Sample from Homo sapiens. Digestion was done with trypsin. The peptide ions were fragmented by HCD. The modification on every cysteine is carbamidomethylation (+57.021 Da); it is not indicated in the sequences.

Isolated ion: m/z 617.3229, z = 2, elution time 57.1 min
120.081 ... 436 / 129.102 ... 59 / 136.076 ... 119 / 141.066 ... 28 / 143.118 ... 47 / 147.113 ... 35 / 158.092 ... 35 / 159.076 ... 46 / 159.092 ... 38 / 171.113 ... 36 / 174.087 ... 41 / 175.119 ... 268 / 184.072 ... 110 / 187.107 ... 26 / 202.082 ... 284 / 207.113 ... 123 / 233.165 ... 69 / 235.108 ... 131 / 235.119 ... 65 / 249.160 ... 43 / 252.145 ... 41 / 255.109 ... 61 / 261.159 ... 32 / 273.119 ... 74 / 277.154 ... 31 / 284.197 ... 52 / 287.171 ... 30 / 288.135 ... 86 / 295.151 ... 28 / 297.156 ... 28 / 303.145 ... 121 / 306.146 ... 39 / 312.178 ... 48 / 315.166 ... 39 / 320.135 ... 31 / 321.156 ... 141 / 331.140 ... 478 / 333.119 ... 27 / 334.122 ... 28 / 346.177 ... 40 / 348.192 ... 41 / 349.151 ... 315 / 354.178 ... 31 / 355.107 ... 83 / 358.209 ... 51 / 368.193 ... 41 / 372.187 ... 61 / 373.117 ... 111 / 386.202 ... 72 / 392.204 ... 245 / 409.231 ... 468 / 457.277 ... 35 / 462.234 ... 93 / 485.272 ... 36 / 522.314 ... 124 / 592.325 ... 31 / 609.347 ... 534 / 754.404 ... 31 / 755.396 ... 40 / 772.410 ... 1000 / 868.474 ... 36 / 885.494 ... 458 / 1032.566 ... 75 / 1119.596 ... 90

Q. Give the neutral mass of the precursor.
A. Applying (m/z − 1.00728) × 2 yields 1232.631 Da.

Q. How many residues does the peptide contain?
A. It contains 10 residues.

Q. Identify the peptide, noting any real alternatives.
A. (carb)-ASFLYSLPHR (99%)

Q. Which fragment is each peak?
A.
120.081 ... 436 Imm-F / 129.102 ... 59 unassigned / 136.076 ... 119 Imm-Y / 141.066 ... 28 unassigned / 143.118 ... 47 unassigned / 147.113 ... 35 unassigned / 158.092 ... 35 y1-NH3 / 159.076 ... 46 unassigned / 159.092 ... 38 unassigned / 171.113 ... 36 unassigned / 174.087 ... 41 a2 / 175.119 ... 268 y1 / 184.072 ... 110 b2-H2O / 187.107 ... 26 unassigned / 202.082 ... 284 b2 / 207.113 ... 123 int(SF-CO) / 233.165 ... 69 int(FL-CO) / 235.108 ... 131 int(SF) / 235.119 ... 65 int(PH) / 249.160 ... 43 int(LY-CO) / 252.145 ... 41 unassigned / 255.109 ... 61 unassigned / 261.159 ... 32 int(FL) / 273.119 ... 74 unassigned / 277.154 ... 31 int(LY) / 284.197 ... 52 unassigned / 287.171 ... 30 unassigned / 288.135 ... 86 unassigned / 295.151 ... 28 y2-NH3 / 297.156 ... 28 unassigned / 303.145 ... 121 unassigned / 306.146 ... 39 unassigned / 312.178 ... 48 y2 / 315.166 ... 39 unassigned / 320.135 ... 31 unassigned / 321.156 ... 141 a3 / 331.140 ... 478 b3-H2O / 333.119 ... 27 unassigned / 334.122 ... 28 unassigned / 346.177 ... 40 unassigned / 348.192 ... 41 int(SFL) / 349.151 ... 315 b3 / 354.178 ... 31 unassigned / 355.107 ... 83 unassigned / 358.209 ... 51 unassigned / 368.193 ... 41 unassigned / 372.187 ... 61 unassigned / 373.117 ... 111 unassigned / 386.202 ... 72 unassigned / 392.204 ... 245 y3-NH3 / 409.231 ... 468 y3 / 457.277 ... 35 unassigned / 462.234 ... 93 b4 / 485.272 ... 36 unassigned / 522.314 ... 124 y4 / 592.325 ... 31 y5-NH3 / 609.347 ... 534 y5 / 754.404 ... 31 y6-H2O / 755.396 ... 40 unassigned / 772.410 ... 1000 y6 / 868.474 ... 36 y7-NH3 / 885.494 ... 458 y7 / 1032.566 ... 75 y8 / 1119.596 ... 90 y9

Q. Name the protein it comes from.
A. DNA damage-binding protein 2 (DDB2, Q92466), residues 279 to 288.

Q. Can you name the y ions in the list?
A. y1, y2, y3, y4, y5, y6, y7, y8 and y9.

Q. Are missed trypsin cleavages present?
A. Zero.

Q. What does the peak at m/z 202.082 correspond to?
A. It is b2 at m/z 202.082: the first 2 residues (AS), charge 1+.